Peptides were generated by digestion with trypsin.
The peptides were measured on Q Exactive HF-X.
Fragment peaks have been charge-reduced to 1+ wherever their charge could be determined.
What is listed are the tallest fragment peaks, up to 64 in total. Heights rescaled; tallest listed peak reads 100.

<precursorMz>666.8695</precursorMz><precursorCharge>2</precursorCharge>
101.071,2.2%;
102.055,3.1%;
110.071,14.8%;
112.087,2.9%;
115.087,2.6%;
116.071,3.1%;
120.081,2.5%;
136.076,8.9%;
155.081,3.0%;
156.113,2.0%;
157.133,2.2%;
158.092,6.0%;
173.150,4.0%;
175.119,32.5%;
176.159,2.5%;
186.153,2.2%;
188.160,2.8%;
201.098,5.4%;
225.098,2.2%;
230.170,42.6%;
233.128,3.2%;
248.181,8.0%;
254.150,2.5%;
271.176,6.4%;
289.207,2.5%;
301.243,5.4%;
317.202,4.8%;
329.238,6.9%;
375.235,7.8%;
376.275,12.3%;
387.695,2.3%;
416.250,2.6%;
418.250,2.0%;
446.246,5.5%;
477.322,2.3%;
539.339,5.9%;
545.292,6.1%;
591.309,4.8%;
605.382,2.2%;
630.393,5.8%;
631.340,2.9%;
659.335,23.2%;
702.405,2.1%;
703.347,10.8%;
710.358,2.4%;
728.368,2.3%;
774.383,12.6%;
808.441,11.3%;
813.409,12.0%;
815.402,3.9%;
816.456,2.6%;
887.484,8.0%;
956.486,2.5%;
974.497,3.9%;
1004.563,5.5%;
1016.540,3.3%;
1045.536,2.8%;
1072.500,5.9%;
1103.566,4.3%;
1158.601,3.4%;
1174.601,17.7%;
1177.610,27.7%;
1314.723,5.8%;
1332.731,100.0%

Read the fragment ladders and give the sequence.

Given a precursor m/z of 666.8695 and a charge of 2+, the neutral mass equals 1331.724 Da.

y ions read from the C-terminal end; the starting point is water plus a proton (19.018):
y1 175.119: +156.101 = R
y(n) 630.393: +455.274 = unidentified residues
y(n) 816.456: +186.063 = possibly W, or A + D, or E + G
y(n) 1016.540: +200.084 = possibly A + E
From the last y ion to the whole peptide (MH+): 316.19 = S with the terminal +229.16

Series: b; read from: N-terminus; start: a proton (1.007):
b1 317.202: +316.195 = S with the terminal +229.16
b2 446.246: +129.044 = E
b(n) 703.347: +257.101 = possibly A + W, or C(+57.02) + P, or E + Q
b(n) 774.383: +71.036 = A
b(n) 974.497: +200.114 = possibly L/I + S, or T + V
b(n) 1045.536: +71.039 = A
From: last b ion; to: whole peptide (MH+ - H2O); difference: 269.19 = possibly L/I + R

b 446.246 plus y 816.456 differs from the neutral mass plus two protons by 71.04 = A
b 1045.536 plus y 175.119 differs from the neutral mass plus two protons by 113.08 = L/I

So far the sequence reads (tmt)-SEA(186.063 Da)A(200.114 Da)ALR, with masses in place of the unread parts. L = Leu or Ile.

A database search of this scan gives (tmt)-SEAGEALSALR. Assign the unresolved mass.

- GE: calculated 186.064, observed 186.063
- LS: calculated 200.116, observed 200.114
Total: 1331.725 Da calculated, 1331.724 Da from the precursor.

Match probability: 99%
Peaks accounted for: 175.12 -> y1 | 630.39 -> y6 | 816.46 -> y8 | 1016.54 -> y10 | 317.20 -> b1 | 446.25 -> b2 | 703.35 -> b5 | 774.38 -> b6 | 974.50 -> b8 | 1045.54 -> b9 | 158.09 -> y1-17 | 271.18 -> y2-17 | 956.49 -> b8-18 | 289.21 -> a1 | 418.25 -> a2 | 1332.73 -> precursor | 102.06 -> Imm-E | 112.09 -> Imm-R-17 | 230.17 -> intact tag